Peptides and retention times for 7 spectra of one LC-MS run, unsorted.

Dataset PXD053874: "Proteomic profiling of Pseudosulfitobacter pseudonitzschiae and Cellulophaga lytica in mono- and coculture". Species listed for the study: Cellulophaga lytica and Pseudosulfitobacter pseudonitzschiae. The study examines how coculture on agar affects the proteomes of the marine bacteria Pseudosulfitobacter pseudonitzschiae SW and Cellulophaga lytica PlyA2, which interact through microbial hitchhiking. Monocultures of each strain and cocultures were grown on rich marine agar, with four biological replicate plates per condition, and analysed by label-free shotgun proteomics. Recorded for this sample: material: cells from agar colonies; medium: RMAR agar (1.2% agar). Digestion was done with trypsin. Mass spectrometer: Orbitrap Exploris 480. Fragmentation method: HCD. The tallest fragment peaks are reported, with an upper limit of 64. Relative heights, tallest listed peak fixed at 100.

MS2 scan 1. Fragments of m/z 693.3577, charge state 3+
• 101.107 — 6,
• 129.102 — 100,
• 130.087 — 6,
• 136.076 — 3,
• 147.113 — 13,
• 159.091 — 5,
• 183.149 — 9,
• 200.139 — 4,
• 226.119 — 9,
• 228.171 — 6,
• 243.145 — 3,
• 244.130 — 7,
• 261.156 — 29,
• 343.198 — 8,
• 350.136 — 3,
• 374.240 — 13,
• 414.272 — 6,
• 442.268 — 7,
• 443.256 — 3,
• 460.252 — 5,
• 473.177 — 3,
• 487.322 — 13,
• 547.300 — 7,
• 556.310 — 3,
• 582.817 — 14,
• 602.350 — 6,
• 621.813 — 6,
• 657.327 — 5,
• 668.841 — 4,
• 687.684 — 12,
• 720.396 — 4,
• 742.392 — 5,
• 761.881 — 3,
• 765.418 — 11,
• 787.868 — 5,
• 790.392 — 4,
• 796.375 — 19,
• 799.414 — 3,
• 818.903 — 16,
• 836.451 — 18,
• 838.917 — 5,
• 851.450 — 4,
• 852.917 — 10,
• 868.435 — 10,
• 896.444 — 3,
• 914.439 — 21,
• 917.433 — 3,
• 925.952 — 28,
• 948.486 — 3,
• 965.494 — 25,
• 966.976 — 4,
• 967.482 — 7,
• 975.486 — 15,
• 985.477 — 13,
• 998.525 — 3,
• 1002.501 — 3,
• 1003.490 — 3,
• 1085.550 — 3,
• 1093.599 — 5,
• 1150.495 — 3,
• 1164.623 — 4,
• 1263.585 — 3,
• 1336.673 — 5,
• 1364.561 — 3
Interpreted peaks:
147.113 → y1 +K
261.156 → y2 +N
374.240 → y3 +L
487.322 → y4 +I
602.350 → y5 +D
765.418 → y6 +Y
836.451 → y7 +A
965.494 → y8 +E
1093.599 → y9 +K
547.300 → y9++
1164.623 → y10 +A
582.817 → y10++
1336.673 → y12 +GD
668.841 → y12++
761.881 → y13++ +W
790.392 → y14++ +G
818.903 → y15++ +G
868.435 → y16++ +V
925.952 → y17++ +D
975.486 → y18++ +V
228.171 → b2 +KV
343.198 → b3 +D
442.268 → b4 +V
556.310 → b6 +GG
742.392 → b7 +W
799.414 → b8 +G
914.439 → b9 +D
985.477 → b10 +A
621.813 → b12++ +KE
657.327 → b13++ +A
796.375 → b15++ +YD
852.917 → b16++ +I
129.102 → y1-H2O
130.087 → y1-NH3
243.145 → y2-H2O
244.130 → y2-NH3
917.433 → y17-NH3++
966.976 → y18-NH3++
787.868 → b15-NH3++
101.107 → a1
414.272 → a4
687.684 → precursor-NH3+++
200.139 → internal AK
350.136 → internal AYD
136.076 → imm(Y)
159.091 → imm(W)
967.482 → y18-NH3++ M+1
Hits:
  KVDVGGWGDAKEAYDILNK (prob. 0.99)
RT (min): 31.3

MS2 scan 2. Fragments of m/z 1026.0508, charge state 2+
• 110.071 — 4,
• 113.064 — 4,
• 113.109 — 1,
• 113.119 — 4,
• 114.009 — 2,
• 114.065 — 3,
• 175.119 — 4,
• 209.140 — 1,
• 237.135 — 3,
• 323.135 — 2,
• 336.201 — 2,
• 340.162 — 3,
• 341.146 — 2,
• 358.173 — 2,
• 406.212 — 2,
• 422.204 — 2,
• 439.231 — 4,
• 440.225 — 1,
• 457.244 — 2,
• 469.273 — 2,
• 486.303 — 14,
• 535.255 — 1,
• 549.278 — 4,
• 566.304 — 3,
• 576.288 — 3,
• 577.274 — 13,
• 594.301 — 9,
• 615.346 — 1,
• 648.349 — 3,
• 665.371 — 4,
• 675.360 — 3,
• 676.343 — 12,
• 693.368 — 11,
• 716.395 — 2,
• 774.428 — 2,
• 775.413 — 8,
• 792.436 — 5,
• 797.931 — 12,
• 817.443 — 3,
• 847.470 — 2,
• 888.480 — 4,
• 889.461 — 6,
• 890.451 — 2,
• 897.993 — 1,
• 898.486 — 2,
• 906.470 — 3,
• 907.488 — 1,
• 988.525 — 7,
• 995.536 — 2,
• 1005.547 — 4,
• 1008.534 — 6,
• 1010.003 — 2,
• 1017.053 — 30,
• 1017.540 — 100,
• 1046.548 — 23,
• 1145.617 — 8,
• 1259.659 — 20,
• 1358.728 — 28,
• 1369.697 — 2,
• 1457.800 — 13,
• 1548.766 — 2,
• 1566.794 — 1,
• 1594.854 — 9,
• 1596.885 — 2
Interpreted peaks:
175.119 → y1 +R
486.303 → y4 +PTI
615.346 → y5 +E
716.395 → y6 +T
817.443 → y7 +T
888.480 → y8 +A
1046.548 → y10 +GT
1145.617 → y11 +V
1259.659 → y12 +N
1358.728 → y13 +V
1457.800 → y14 +V
1594.854 → y15 +H
797.931 → y15++
847.470 → y16++ +V
897.993 → y17++ +T
358.173 → b4
457.244 → b5 +V
594.301 → b6 +H
693.368 → b7 +V
792.436 → b8 +V
1005.547 → b10 +NV
469.273 → y4-NH3
340.162 → b4-H2O
341.146 → b4-NH3
439.231 → b5-H2O
576.288 → b6-H2O
577.274 → b6-NH3
675.360 → b7-H2O
676.343 → b7-NH3
774.428 → b8-H2O
775.413 → b8-NH3
889.461 → b9-NH3
988.525 → b10-NH3
1548.766 → b16-NH3
566.304 → a6
665.371 → a7
1017.540 → precursor-NH3++
209.140 → internal VH-CO
237.135 → internal VH
336.201 → internal VHV
110.071 → imm(H)
Hits:
  QGATVHVVNVGTATTEPTIR (prob. 0.99)
RT (min): 22.7

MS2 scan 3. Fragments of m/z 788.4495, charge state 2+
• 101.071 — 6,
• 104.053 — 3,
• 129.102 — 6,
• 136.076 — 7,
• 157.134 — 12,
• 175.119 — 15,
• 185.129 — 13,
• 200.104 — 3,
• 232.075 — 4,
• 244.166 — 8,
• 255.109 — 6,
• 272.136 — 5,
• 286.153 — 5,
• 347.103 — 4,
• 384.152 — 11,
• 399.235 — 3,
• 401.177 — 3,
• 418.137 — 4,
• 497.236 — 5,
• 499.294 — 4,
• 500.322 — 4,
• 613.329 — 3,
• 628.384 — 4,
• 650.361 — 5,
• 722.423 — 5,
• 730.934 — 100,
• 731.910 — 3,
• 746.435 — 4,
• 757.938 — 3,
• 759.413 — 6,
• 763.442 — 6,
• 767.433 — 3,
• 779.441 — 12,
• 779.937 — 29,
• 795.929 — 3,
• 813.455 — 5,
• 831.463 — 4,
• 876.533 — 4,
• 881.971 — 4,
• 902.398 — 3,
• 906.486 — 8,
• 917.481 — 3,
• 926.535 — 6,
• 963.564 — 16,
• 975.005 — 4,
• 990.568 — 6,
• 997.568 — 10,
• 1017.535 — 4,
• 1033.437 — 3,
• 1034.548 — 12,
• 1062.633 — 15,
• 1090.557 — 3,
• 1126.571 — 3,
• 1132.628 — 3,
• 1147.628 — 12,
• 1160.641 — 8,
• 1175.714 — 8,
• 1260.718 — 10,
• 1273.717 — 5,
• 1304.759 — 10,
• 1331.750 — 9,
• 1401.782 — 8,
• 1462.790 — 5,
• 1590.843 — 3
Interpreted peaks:
175.119 → y1 +R
650.361 → y5
763.442 → y6 +I
876.533 → y7 +L
963.564 → y8 +S
1062.633 → y9 +V
1175.714 → y10 +I
1304.759 → y11 +E
730.934 → y12++ +R
272.136 → b2 +DR
401.177 → b3 +E
613.329 → b5 +IV
813.455 → b7 +SL
926.535 → b8 +I
997.568 → b9 +A
499.294 → b9++
1160.641 → b10 +Y
1273.717 → b11 +L
1401.782 → b12 +Q
286.153 → y2-NH3
399.235 → y3-NH3
722.423 → y12-NH3++
255.109 → b2-NH3
384.152 → b3-NH3
497.236 → b4-NH3
779.441 → precursor-H2O++
779.937 → precursor-NH3++
157.134 → internal IA-CO
185.129 → internal IA
101.071 → imm(Q)
136.076 → imm(Y)
Hits:
  DREIVSLIAYLQR (prob. 0.99)
RT (min): 42.3

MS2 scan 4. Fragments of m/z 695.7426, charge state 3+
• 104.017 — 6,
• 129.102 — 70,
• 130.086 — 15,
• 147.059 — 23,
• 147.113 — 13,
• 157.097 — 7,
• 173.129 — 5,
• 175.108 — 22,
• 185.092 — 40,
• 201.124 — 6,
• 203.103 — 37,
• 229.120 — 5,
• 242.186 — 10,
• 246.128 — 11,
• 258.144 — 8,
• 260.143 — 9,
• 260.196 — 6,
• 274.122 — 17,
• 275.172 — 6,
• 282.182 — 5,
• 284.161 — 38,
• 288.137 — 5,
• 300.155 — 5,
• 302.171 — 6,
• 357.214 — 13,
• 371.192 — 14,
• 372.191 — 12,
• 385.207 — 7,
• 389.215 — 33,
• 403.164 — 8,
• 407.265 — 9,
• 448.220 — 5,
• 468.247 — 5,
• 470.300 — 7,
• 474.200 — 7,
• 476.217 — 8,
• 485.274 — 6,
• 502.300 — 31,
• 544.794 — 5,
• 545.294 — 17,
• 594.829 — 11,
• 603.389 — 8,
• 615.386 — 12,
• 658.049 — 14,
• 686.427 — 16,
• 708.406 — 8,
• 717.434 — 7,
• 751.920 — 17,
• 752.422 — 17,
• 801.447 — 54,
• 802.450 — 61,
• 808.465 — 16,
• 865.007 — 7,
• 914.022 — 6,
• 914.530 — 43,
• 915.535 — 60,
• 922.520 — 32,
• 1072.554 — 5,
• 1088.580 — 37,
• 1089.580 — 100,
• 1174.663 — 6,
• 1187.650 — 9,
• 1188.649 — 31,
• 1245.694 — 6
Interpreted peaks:
147.113 → y1 +K
260.196 → y2 +L
407.265 → y3 +F
603.389 → y5 +PV
717.434 → y6 +N
1174.663 → y10
1245.694 → y11 +A
708.406 → y13++ +GL
751.920 → y14++ +S
808.465 → y15++ +L
865.007 → y16++ +I
922.520 → y17++ +D
658.049 → y18+++ +K
242.186 → b2 +IK
357.214 → b3 +D
470.300 → b4 +I
129.102 → y1-H2O
130.086 → y1-NH3
752.422 → y14++ M+1
Hits:
  IKDILSGLANNTKNPVFLK (prob. 0.99)
RT (min): 32.4

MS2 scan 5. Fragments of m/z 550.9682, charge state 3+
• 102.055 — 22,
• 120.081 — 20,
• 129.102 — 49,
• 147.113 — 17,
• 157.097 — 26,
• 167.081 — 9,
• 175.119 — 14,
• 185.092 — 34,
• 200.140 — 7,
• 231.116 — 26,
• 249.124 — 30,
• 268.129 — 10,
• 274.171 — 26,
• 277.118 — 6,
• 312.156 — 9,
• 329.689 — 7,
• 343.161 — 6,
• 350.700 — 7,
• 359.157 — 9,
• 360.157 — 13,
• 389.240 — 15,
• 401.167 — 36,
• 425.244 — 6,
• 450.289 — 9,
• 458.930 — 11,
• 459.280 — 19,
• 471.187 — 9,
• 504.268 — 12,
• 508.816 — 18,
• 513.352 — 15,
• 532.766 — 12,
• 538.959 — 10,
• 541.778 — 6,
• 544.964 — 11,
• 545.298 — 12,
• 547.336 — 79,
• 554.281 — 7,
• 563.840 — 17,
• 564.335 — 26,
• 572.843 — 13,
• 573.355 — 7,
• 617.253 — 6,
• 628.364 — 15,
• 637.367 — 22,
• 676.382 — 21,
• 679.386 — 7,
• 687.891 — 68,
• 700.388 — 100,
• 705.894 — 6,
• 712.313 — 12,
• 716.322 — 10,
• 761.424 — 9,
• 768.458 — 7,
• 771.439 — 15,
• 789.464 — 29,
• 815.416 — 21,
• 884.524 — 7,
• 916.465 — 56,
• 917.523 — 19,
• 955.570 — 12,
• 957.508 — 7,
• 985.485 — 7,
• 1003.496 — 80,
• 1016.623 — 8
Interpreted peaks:
175.119 → y1 +R
547.336 → y4 +PFK
274.171 → y4++
676.382 → y5 +E
789.464 → y6 +L
459.280 → y7++ +K
1016.623 → y8 +V
508.816 → y8++
572.843 → y9++ +Q
637.367 → y10++ +E
425.244 → y10+++
687.891 → y11++ +T
458.930 → y11+++
761.424 → y12++ +F
277.118 → b2 +EF
329.689 → y5-H2O++
563.840 → y9-H2O++
564.335 → y9-NH3++
628.364 → y10-H2O++
360.157 → b3-H2O
617.253 → b5-H2O
716.322 → b6-H2O
957.508 → b8-H2O
102.055 → a1
249.124 → a2
544.964 → precursor-H2O+++
359.157 → internal TEQ
120.081 → imm(F)
545.298 → precursor-H2O+++ M+1
Hits:
  EFTEQVKLEPFKR (prob. 0.99)
Likely also present: IKNDLIAIEEPIKR (3+, m/z 551.33): y4 513.352, b7 768.458, y6 771.439, y7 884.524
RT (min): 25.1

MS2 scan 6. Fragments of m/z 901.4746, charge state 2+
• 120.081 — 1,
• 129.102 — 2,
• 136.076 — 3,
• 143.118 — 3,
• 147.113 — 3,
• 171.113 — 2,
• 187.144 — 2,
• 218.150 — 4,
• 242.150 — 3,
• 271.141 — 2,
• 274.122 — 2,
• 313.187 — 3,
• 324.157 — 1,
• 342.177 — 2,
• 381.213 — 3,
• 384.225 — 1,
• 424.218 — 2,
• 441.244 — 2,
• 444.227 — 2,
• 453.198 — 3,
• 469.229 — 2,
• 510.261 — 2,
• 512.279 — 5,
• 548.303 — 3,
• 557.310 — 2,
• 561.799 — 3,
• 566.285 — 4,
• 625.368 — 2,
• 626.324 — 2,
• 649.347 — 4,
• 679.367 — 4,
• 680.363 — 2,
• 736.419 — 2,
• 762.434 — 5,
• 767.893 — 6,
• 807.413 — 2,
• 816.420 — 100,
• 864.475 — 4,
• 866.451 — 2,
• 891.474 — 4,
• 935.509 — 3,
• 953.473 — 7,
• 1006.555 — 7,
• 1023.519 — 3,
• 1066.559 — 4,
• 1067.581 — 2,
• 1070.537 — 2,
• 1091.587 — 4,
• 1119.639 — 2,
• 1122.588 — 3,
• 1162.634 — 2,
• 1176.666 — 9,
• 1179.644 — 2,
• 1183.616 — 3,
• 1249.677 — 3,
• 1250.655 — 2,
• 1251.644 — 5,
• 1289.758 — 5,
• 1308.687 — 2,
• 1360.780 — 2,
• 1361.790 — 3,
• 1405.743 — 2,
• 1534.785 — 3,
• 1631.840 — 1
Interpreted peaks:
147.113 → y1 +K
218.150 → y2 +A
381.213 → y3 +Y
510.261 → y4 +E
680.363 → y6 +AV
866.451 → y7 +W
953.473 → y8 +S
1066.559 → y9 +I
1179.644 → y10 +I
1308.687 → y11 +E
1534.785 → y13 +PE
767.893 → y13++
1631.840 → y14 +P
816.420 → y14++
171.113 → b2 +GI
1122.588 → b10
129.102 → y1-H2O
807.413 → y14-H2O++
143.118 → a2
324.157 → internal PPE
453.198 → internal PPEE
469.229 → internal PEEI
566.285 → internal PPEEI
679.367 → internal PPEEII
136.076 → imm(Y)
Hits:
  GIPPEEIISWAVEYAK (prob. 0.99)
Likely also present: AMAIGLAEAGANIIGVSASLELTGSSVAK (3+, m/z 901.15): b3 274.122, b5 444.227, y6 548.303, b6 557.310, y8 762.434, y9 891.474, b12 1070.537, y12 1162.634, b13 1183.616
RT (min): 52.3

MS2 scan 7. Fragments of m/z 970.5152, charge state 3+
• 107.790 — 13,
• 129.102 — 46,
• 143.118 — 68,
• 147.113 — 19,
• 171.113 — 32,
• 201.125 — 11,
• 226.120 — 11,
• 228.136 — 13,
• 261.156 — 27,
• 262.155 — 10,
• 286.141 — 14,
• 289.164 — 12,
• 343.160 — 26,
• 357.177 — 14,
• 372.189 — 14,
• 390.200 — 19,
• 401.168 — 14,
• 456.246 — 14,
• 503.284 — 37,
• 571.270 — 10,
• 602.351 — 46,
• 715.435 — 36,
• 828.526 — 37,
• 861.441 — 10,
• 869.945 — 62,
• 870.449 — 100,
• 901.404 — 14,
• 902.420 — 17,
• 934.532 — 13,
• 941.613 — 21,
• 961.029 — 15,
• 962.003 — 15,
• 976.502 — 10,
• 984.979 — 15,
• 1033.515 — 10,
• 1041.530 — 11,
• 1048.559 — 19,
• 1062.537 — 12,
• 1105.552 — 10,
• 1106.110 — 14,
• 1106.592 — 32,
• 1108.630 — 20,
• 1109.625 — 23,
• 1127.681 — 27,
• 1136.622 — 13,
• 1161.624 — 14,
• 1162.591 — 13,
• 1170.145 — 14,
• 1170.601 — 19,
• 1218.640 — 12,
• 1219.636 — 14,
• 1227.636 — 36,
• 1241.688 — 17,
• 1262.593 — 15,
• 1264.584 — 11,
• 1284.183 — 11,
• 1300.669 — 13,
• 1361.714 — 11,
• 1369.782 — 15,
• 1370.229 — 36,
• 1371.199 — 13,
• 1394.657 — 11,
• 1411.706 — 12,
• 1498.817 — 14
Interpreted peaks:
147.113 → y1 +K
261.156 → y2 +N
390.200 → y3 +E
503.284 → y4 +I
602.351 → y5 +V
715.435 → y6 +I
828.526 → y7 +I
941.613 → y8 +I
1127.681 → y10 +GE
1241.688 → y11 +N
1369.782 → y12 +Q
1498.817 → y13 +E
934.532 → y16++ +QKI
1106.110 → y19++ +DDI
1170.145 → y20++ +Q
1227.636 → y21++ +D
1284.183 → y22++ +L
1370.229 → y24++ +GD
171.113 → b2 +AV
228.136 → b3 +G
343.160 → b4 +D
456.246 → b5 +L
571.270 → b6 +D
1411.706 → b13
984.979 → b18++
129.102 → y1-H2O
372.189 → y3-H2O
1161.624 → y20-NH3++
1218.640 → y21-H2O++
1361.714 → y24-NH3++
1394.657 → b13-NH3
143.118 → a2
286.141 → internal GDL
357.177 → internal LDQ
401.168 → internal GDLD
Hits:
  AVGDLDQDDIQKIEQNGEIIIVIENK (prob. 0.99)
RT (min): 40.8